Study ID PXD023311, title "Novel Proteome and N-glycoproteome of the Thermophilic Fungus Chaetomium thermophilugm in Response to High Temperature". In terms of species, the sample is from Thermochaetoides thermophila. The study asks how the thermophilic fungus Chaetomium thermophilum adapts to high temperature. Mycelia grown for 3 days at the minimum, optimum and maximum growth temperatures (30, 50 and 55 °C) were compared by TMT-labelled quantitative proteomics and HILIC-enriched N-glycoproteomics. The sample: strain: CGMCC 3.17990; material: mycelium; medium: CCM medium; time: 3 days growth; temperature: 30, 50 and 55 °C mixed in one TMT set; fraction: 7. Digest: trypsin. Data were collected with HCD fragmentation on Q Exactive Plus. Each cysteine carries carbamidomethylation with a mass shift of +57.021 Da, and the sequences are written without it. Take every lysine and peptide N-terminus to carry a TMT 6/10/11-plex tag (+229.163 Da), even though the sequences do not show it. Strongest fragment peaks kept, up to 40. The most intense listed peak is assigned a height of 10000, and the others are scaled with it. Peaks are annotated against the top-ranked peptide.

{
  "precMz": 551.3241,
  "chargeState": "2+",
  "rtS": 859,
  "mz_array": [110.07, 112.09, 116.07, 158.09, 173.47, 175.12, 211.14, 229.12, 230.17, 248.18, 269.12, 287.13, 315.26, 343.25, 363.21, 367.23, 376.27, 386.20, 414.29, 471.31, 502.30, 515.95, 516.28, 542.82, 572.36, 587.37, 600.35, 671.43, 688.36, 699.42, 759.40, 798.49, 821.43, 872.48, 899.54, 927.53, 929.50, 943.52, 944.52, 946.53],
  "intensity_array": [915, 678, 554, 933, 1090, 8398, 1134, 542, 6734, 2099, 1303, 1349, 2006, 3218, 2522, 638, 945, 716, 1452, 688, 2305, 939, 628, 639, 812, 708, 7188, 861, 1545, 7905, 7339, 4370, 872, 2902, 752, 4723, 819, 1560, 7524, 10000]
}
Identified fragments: 175.12 -> y_1, 502.30 -> y_4, 688.36 -> y_6, 759.40 -> y_7, 343.25 -> b_1, 414.29 -> b_2, 471.31 -> b_3, 600.35 -> b_4, 699.42 -> b_5, 798.49 -> b_6, 927.53 -> b_7, 158.09 -> y_1-NH3, 287.13 -> y_2-NH3, 386.20 -> y_3-NH3, 315.26 -> a_1, 572.36 -> a_4, 671.43 -> a_5, 899.54 -> a_7, 229.12 -> internal EV, 112.09 -> imm R-NH3, 230.17 -> tag ion
Candidate: IAGEVVER
Conf.: almost certain, 99%
Calculated monoisotopic mass: 1100.6393 Da | Intensity explained: 63% | Cleavages seen: 7 of 7 | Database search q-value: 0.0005 | Species: Chaetomium thermophilum | Precursor neutral mass: 1100.634 Da | Stretches of unproven order: none